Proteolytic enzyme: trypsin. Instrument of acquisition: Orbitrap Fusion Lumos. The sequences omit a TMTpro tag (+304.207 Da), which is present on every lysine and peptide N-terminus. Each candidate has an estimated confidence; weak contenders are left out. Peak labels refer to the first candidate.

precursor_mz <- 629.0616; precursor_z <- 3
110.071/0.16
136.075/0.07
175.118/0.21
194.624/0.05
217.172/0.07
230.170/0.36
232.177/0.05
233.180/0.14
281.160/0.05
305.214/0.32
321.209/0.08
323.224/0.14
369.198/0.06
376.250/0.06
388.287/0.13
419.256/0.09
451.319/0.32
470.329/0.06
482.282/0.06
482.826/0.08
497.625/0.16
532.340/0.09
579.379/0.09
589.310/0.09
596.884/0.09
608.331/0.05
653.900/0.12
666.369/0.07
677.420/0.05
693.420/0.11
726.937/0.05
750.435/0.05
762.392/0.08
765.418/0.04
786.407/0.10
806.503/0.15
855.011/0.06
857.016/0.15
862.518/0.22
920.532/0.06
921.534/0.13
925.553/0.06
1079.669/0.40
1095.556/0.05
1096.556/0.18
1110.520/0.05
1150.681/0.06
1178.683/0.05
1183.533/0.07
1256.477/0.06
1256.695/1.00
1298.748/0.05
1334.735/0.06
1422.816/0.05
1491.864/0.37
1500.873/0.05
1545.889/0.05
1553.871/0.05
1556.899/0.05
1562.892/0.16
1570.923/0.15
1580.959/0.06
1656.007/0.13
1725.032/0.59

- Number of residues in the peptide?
  The peptide has 8 residues.

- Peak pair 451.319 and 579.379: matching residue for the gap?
  Observed 128.060, residue mass 128.059, matched to glutamine (Q).

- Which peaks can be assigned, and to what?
  m/z 305.21: tag ion
m/z 419.26: b1
m/z 451.32: y1
m/z 482.83: b3++
m/z 532.34: b2
m/z 579.38: y2
m/z 596.88: b5++
m/z 653.90: b6++
m/z 677.42: y6++
m/z 693.42: y3
m/z 806.50: y4
m/z 921.53: y5
m/z 1079.67: b4

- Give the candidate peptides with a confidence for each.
  1) NLKDLNQK	99%